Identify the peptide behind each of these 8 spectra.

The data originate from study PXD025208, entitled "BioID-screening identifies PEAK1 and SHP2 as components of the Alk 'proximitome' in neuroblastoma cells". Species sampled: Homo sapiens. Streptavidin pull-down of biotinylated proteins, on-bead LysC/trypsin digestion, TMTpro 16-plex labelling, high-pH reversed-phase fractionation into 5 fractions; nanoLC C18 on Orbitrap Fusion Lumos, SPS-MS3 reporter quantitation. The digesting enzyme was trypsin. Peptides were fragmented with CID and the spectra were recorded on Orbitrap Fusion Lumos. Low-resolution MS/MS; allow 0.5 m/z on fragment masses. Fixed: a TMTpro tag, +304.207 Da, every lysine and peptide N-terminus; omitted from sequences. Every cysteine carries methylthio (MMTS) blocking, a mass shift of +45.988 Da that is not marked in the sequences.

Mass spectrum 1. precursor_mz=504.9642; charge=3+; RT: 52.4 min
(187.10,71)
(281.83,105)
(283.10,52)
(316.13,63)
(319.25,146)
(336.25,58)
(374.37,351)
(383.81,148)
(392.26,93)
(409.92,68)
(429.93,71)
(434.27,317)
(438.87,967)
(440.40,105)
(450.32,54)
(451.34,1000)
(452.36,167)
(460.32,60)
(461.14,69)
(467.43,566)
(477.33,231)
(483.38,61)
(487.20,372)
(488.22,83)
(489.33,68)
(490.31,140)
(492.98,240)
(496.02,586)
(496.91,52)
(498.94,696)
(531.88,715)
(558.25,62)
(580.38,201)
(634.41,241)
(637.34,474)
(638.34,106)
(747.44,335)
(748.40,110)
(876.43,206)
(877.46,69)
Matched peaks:
- 451.34: y1
- 580.38: y2
- 637.34: y3
- 319.25: y3^2+
- 383.81: y4^2+
- 440.40: y5^2+
- 634.41: b3
- 747.44: b4
- 374.37: b4^2+
- 876.43: b5
- 438.87: b5^2+
- 467.43: b6^2+
- 531.88: b7^2+
- 434.27: y1-NH3
- 429.93: b5-H2O^2+
- 477.33: a2
- 498.94: parent-H2O^3+
- 452.36: y1 13C
- 638.34: y3 13C
- 748.40: b4 13C
- 877.46: b5 13C
Plausible peptides:
- TVEIEGEK: high
Theoretical neutral mass: 1511.8692 Da; Stretches of unproven order: T1-E3

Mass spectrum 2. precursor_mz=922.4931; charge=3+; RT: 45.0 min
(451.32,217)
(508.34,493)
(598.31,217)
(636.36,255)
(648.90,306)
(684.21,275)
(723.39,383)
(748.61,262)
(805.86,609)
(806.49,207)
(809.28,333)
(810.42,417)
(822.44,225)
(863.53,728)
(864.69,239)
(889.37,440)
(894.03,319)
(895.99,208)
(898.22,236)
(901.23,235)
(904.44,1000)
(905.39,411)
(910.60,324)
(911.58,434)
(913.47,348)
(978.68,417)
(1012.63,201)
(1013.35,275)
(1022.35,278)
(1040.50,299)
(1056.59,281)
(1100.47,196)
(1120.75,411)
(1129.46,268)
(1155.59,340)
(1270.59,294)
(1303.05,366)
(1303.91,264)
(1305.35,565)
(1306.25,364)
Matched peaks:
- 451.32: y1
- 508.34: y2
- 636.36: y3
- 723.39: y4
- 810.42: y5
- 911.58: y6
- 1040.50: y7
- 1155.59: y8
- 1270.59: y9
- 598.31: b5^2+
- 648.90: b6^2+
- 748.61: b8^2+
- 805.86: b9^2+
- 863.53: b10^2+
- 978.68: b12^2+
- 1022.35: b13^2+
- 1129.46: b15^2+
- 1056.59: b14-H2O^2+
- 1120.75: b15-H2O^2+
Plausible peptides:
- KETVETAQDDETSSQGK: high
Theoretical neutral mass: 2764.4548 Da; Stretches of unproven order: K1-E5, A7-Q8

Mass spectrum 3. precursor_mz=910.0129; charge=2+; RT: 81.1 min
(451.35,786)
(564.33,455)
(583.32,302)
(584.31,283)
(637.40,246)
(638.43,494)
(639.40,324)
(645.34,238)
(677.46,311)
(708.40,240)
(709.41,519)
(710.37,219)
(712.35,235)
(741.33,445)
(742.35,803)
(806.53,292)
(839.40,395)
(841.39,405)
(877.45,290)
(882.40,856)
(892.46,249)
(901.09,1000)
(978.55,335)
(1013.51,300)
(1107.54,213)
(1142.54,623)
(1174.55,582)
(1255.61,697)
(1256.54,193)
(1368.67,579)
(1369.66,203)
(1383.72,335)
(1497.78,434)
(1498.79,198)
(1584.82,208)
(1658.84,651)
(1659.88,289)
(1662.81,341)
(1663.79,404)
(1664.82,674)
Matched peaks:
- 451.35: y1
- 564.33: y2
- 677.46: y3
- 806.53: y4
- 877.45: y5
- 978.55: y6
- 1107.54: y7
- 1383.72: y9
- 583.32: b2
- 712.35: b3
- 841.39: b4
- 1013.51: b6
- 1142.54: b7
- 1255.61: b8
- 1368.67: b9
- 901.09: parent-H2O^2+
- 1256.54: b8 13C
- 1369.66: b9 13C
Plausible peptides:
- MFEETAELLK: high
Theoretical neutral mass: 1818.0094 Da; Stretches of unproven order: none

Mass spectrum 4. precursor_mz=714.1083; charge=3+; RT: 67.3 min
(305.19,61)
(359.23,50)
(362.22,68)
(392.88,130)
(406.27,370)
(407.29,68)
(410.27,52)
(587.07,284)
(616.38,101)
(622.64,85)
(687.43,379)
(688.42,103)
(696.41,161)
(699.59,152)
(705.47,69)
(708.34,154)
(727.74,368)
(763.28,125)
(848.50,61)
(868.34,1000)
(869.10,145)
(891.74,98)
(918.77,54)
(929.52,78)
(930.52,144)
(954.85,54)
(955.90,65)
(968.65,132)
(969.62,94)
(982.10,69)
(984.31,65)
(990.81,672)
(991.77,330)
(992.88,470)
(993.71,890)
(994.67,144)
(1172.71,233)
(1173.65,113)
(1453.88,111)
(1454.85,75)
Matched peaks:
- 359.23: y3
- 848.50: y5
- 1172.71: y8
- 587.07: y8^2+
- 622.64: y9^2+
- 1453.88: y11
- 727.74: y11^2+
- 763.28: y12^2+
- 868.34: y14^2+
- 406.27: b1
- 616.38: b3
- 687.43: b4
- 392.88: b5^2+
- 968.65: b7
- 891.74: b12^2+
- 708.34: parent-H2O^3+
- 407.29: b1 13C
- 688.42: b4 13C
- 969.62: b7 13C
- 1173.65: y8 13C
- 1454.85: y11 13C
Plausible peptides:
- TPLAPLAPNLGKPSR: high
Theoretical neutral mass: 2139.3025 Da; Stretches of unproven order: P2-L3, P8-L10, G11-K12, P13-R15

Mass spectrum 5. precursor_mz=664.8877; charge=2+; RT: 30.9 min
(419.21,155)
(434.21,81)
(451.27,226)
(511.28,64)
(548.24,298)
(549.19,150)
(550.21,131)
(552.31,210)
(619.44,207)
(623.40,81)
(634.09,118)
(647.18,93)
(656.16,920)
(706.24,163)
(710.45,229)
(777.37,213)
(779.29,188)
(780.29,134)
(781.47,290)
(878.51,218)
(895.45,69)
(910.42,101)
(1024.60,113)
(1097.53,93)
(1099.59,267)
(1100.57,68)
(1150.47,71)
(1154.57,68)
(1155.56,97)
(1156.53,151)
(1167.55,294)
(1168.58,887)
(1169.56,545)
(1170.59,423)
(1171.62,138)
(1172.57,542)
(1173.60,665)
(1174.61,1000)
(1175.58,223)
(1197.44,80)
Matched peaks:
- 451.27: y1
- 552.31: y2
- 623.40: y3
- 710.45: y4
- 781.47: y5
- 910.42: y6
- 419.21: b1
- 548.24: b2
- 619.44: b3
- 706.24: b4
- 777.37: b5
- 878.51: b6
- 434.21: y1-NH3
- 656.16: parent-H2O^2+
Plausible peptides:
- NEASATK: high
Theoretical neutral mass: 1327.7593 Da; Stretches of unproven order: none

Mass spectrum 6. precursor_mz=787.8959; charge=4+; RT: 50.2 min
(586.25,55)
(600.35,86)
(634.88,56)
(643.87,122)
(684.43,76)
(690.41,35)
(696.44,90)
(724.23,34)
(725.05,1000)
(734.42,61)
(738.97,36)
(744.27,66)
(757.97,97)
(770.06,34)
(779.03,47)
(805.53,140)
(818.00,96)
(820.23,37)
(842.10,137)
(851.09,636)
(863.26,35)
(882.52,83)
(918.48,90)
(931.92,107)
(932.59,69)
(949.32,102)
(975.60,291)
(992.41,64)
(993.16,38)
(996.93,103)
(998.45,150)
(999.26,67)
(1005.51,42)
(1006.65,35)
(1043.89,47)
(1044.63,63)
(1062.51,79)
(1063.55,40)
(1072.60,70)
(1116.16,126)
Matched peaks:
- 725.05: y9^2+
- 818.00: y11^2+
- 882.52: y12^2+
- 931.92: y13^2+
- 975.60: y14^2+
- 696.44: y15^3+
- 1072.60: y16^2+
- 734.42: b4
- 805.53: b5
- 918.48: b6
- 1005.51: b7
- 1062.51: b8
- 600.35: b9^2+
- 643.87: b10^2+
- 757.97: b12^2+
- 851.09: b14^2+
- 949.32: b21^3+
- 842.10: b14-H2O^2+
- 1063.55: b8 13C
Plausible peptides:
- DNAEAISGHSVEADPKEVEEEER: high
Theoretical neutral mass: 3147.5453 Da; Stretches of unproven order: D1-E4, A13-D14, P15-E21, E22-R23

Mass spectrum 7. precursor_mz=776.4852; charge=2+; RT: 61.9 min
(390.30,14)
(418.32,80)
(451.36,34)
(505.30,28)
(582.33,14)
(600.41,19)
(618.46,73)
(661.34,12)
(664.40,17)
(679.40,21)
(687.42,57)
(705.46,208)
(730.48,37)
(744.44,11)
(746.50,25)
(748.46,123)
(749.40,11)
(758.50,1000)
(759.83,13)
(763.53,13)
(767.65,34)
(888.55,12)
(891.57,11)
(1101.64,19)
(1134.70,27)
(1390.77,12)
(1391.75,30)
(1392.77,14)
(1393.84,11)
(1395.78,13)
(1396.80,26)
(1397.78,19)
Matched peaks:
- 451.36: y1
- 1134.70: y8
- 418.32: b1
- 505.30: b2
- 888.55: b6
- 1101.64: b8
- 746.50: y4-NH3
- 390.30: a1
- 767.65: parent-H2O^2+
Plausible peptides:
- ISGVQVNVK: fairly high
Theoretical neutral mass: 1550.9641 Da; Stretches of unproven order: G3-V6, N7-V8

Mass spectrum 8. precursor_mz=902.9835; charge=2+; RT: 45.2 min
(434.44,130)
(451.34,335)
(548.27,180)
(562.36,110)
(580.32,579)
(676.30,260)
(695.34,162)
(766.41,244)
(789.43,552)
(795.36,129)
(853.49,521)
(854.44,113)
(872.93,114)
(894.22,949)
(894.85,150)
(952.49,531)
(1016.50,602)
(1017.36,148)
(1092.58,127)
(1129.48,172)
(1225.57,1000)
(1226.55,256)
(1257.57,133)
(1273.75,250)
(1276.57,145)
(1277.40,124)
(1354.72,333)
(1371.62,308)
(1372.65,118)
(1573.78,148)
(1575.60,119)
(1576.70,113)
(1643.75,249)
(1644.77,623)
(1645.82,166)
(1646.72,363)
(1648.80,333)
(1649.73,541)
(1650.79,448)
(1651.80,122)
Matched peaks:
- 451.34: y1
- 580.32: y2
- 695.34: y3
- 766.41: y4
- 853.49: y5
- 1016.50: y6
- 1129.48: y7
- 1257.57: y8
- 1371.62: y9
- 548.27: b2
- 676.30: b3
- 789.43: b4
- 952.49: b5
- 1225.57: b8
- 1354.72: b9
- 562.36: y2-H2O
- 1092.58: b7-H2O
- 894.22: parent-H2O^2+
- 854.44: y5 13C
- 1017.36: y6 13C
- 1226.55: b8 13C
- 1372.65: y9 13C
Plausible peptides:
- ENQIYSADEK: high
Theoretical neutral mass: 1803.9500 Da; Stretches of unproven order: none